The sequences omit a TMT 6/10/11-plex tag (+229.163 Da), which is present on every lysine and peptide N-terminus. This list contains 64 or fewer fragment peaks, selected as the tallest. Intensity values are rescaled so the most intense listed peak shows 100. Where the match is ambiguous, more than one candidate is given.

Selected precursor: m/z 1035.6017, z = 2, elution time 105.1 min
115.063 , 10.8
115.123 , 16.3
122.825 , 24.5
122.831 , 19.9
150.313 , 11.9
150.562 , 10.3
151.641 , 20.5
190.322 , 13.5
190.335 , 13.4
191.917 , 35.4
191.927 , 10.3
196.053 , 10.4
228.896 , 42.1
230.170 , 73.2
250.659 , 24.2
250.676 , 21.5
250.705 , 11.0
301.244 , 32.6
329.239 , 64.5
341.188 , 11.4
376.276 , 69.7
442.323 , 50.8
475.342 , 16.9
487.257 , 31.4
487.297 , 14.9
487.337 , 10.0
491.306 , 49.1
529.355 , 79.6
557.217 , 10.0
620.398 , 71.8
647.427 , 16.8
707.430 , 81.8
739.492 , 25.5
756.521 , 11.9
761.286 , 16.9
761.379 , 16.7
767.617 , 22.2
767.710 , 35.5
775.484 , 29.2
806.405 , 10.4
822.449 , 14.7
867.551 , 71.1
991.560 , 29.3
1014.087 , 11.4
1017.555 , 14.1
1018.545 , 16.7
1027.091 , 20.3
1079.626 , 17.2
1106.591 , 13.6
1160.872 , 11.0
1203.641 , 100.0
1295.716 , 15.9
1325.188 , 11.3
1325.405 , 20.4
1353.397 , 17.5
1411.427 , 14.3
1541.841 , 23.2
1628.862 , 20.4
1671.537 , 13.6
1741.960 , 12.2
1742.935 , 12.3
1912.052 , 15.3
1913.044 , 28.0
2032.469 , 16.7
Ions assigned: y_1 376.276, y_2 475.342, y_4 647.427, y_5 775.484, y_7 991.560, y_8 1106.591, y_9 1203.641, y_12 1541.841, y_13 1628.862, y_14 1741.960, b_1 329.239, b_2 442.323, b_3 529.355, b_5 739.492, b_6 867.551, b_8 1079.626, b_10 1295.716, a_1 301.244, prec-NH3 2+ 1027.091, internal PDTDQ 557.217, cleaved tag 230.170
Hits:
* VISPLQPDTDQATVK [0.99]
Modified residues: only the fixed ones
Chemical formula: C86[13C]8H158N20[15N]2O29
Calculated monoisotopic mass: 2069.1774 Da
Precursor error: +5.5 ppm
Matched intensity: 47%
Backbone bonds with an ion: 11 of 14
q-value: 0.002
Source protein: Galactofuranosyltransferase (E6L36_09460, A0A508YXQ4)
Protein's organism: Lacticaseibacillus rhamnosus
Precursor neutral mass: 2069.189 Da
Peptide ends: one end was not made by the enzyme
Order taken from the database: P4-L5, T9-D10, A12-T13

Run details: Taxonomy: Lacticaseibacillus rhamnosus. The study compares the proteomes of naturally secreted extracellular vesicles (EVs) and artificially generated cell-derived vesicles (CDVs) from a water kefir isolate of Lactobacillus rhamnosus. The vesicle types were also compared in antioxidant and anti-inflammatory cell assays. Six samples were TMT 6-plex labelled and pooled into one LC-MS/MS run. Conditions of this sample: strain: BS-Pro-8 (KCTC 15876BP); material: bacterial vesicles (extracellular vesicles and cell-derived vesicles, pooled); method: TMT 6-plex, nano-LC C18, Orbitrap Exploris 480; tmt channels: extracellular vesicles and cell-derived vesicles. Proteolytic enzyme: trypsin. Fragmentation | HCD.